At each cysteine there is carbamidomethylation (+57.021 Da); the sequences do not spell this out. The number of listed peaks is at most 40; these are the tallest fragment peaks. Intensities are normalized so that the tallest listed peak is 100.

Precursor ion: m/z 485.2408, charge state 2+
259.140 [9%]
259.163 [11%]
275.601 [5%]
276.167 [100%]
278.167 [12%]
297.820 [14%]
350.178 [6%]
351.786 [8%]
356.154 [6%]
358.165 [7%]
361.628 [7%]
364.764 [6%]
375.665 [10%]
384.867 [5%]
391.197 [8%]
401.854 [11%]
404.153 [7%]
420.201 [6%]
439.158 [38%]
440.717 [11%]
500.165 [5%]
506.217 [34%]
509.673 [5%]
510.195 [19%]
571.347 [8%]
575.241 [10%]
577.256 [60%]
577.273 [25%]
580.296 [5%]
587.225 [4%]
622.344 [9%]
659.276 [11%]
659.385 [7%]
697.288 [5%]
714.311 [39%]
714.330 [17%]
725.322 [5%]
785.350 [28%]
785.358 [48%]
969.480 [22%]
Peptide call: AIAHADDTR, very high
PTMs: none
Formula: C39H64N14O15
Matched intensity: 51%
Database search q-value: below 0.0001
Neutral mass: 968.467 Da
Residues whose order the peaks leave open: A1-I2, T8-R9
Annotated peaks: 259.140: y2-NH3 | 276.167: y2 | 391.197: y3 | 439.158: int. HADD | 440.717: y8-H2O++ | 506.217: y4 | 577.256: y5 | 697.288: y6-NH3 | 714.311: y6 | 785.350: y7

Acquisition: This sample is of Brucella abortus origin. Sample details: material: cell lysate; extract: Strep-tag affinity pull-down of MpcA (MagStrep XT beads). For digestion, trypsin was used. Instrument of acquisition: timsTOF Pro.